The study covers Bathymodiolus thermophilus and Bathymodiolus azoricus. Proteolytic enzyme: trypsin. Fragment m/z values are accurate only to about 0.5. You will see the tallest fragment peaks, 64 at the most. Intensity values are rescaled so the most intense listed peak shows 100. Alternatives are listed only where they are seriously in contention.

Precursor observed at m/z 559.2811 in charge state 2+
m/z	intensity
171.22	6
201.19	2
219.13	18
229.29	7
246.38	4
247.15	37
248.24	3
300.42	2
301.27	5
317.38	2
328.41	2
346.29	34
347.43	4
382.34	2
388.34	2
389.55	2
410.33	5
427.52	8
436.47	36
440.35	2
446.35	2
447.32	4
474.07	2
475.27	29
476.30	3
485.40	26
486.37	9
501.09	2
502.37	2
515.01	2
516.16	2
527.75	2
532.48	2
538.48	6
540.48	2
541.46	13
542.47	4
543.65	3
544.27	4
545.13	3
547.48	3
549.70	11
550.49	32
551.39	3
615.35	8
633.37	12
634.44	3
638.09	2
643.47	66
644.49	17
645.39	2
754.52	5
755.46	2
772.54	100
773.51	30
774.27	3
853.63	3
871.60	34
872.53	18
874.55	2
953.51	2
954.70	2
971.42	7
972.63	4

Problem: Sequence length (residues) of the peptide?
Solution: It contains 11 residues.

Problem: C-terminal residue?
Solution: K, that is, lysine.

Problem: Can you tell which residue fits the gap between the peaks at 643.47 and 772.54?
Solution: Here the gap is 129.07, a match for glutamate (E) with its residue mass of 129.04.

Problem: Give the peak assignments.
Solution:
772.54 → y8
643.47 → y7
247.15 → b2
436.47 → y9 2+
871.60 → y9
346.29 → b3
550.49 → precursor-H2O 2+
773.51 → y8 13C
475.27 → b4
485.40 → y5
219.13 → a2
644.49 → y7 13C
633.37 → b6
486.37 → y5 13C
427.52 → y9-H2O 2+
615.35 → b6-H2O
971.42 → b10
538.48 → y6-H2O
754.52 → y8-H2O
544.27 → b5-H2O
447.32 → a4
246.38 → y2
476.30 → b4 13C
634.44 → b6 13C
853.63 → y9-H2O
953.51 → b10-H2O
317.38 → y3
388.34 → y4

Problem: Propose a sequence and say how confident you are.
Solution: DMVESAPAAVK
Confidence: high

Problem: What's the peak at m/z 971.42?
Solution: The m/z 971.42 peak is b10, meaning the first 10 residues (DMVESAPAAV), charge 1+.

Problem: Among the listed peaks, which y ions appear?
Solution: y2, y3, y4, y5, y7, y8 and y9.